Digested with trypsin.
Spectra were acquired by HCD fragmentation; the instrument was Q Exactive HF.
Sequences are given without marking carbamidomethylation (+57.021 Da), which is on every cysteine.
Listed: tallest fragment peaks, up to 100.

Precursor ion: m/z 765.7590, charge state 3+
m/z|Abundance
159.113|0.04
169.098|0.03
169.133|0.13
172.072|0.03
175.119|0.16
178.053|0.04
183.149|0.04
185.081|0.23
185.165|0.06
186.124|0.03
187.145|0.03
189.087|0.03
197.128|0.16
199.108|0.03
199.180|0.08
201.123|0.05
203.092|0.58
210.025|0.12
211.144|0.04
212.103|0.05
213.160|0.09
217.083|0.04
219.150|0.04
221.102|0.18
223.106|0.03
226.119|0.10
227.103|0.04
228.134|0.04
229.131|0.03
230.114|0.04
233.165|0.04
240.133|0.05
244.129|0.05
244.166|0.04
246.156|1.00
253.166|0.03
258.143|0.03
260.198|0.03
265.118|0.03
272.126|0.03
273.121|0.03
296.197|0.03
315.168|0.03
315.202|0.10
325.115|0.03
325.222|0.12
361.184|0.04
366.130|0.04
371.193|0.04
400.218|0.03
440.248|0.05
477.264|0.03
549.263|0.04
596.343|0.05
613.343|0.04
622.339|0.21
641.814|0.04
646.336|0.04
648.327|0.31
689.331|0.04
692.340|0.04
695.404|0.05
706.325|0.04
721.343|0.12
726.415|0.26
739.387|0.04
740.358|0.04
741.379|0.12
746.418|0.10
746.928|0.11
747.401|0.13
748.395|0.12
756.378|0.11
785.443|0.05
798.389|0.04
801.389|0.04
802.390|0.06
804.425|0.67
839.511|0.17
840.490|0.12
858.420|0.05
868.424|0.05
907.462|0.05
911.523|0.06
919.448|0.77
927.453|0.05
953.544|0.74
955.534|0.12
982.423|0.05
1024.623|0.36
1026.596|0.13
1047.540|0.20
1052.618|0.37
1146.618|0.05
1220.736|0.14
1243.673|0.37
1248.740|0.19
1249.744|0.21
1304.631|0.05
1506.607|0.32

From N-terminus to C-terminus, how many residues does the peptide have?
21 residues long.

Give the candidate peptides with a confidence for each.
VLIREDLNVPVKDGVVTSDAR
Conf.: 0.99
Other candidates: none in contention

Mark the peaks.
175.119  y1
246.156  y2
361.184  y3
549.263  y5
648.327  y6
747.401  y7
804.425  y8
919.448  y9
1047.540  y10
1146.618  y11
1243.673  y12
622.339  y12 2+
785.443  y15 2+
907.462  y17 2+
213.160  b2
726.415  b6
839.511  b7
953.544  b8
1052.618  b9
1248.740  b11
746.418  b13 2+
229.131  y2-NH3
233.165  b4-NH3 2+
185.165  a2
1024.623  a9
1220.736  a11
169.133  VP-CO internal
189.087  TS internal
197.128  VP internal
201.123  VT internal
228.134  LN internal
244.129  KD internal
272.126  DGV internal
296.197  VPV internal
325.222  PVK internal
371.193  DGVV internal
400.218  VKDG internal
440.248  PVKD internal
596.343  PVKDGV internal
1249.744  b11 isotope

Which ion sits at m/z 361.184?
The ion at m/z 361.184 is y3, corresponding to the last 3 residues (DAR), charge 1+.

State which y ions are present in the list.
y1, y2, y3, y5, y6, y7, y8, y9, y10, y11, y12, y15 and y17.

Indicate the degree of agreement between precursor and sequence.
By calculation the m/z is 765.7604, which means an error of -1.8 ppm.

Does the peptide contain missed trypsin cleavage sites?
No cut occurred after R4 and K12, so the count is 2.